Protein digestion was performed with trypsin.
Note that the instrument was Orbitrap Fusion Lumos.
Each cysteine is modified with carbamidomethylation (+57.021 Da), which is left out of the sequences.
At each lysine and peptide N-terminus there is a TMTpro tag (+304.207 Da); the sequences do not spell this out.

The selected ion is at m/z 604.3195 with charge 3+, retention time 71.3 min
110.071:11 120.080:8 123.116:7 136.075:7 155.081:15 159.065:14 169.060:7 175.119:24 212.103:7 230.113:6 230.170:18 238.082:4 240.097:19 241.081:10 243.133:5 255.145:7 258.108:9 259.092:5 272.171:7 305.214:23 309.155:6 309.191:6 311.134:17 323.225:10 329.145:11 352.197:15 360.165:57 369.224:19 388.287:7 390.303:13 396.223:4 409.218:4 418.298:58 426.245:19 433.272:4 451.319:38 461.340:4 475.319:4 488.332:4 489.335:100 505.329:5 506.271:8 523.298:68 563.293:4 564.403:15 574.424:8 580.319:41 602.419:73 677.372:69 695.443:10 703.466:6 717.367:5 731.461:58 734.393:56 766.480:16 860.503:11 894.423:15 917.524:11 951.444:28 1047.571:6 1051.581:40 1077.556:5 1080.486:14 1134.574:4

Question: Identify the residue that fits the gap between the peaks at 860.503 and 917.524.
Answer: The observed gap, 57.021, agrees with the residue mass of glycine (G), 57.021.

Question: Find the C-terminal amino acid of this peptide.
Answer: The residue is arginine (R).

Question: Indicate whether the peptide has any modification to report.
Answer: Modifications to report: none.

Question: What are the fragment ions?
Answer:
175.119: y1+ +R
272.171: y2+ +P
369.224: y3+ +P
426.245: y4+ +G
523.298: y5+ +P
580.319: y6+ +G
677.372: y7+ +P
734.393: y8+ +G
894.423: y9+ +C
951.444: y10+ +G
1080.486: y11+ +E
418.298: b1+ +L
489.335: b2+ +A
602.419: b3+ +L
731.461: b4+ +E
860.503: b5+ +E
917.524: b6+ +G
1077.556: b7+ +C
1134.574: b8+ +G
255.145: y2-NH3+
352.197: y3-NH3+
409.218: y4-NH3+
506.271: y5-NH3+
563.293: y6-NH3+
717.367: y8-NH3+
390.303: a1+
461.340: a2+
574.424: a3+
703.466: a4+
155.081: internal GP
212.103: internal GPG
241.081: internal EE-H2O
243.133: internal LE
259.092: internal EE
309.155: internal GPGP
305.214: whole tag

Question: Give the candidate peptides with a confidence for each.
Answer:
1. LALEEGCGPGPGPPR: high, 99%

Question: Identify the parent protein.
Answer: E3 ubiquitin-protein ligase TRIM47 (Trim47, Q8C0E3), residues 345 to 359.

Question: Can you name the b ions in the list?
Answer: b1, b2, b3, b4, b5, b6, b7 and b8.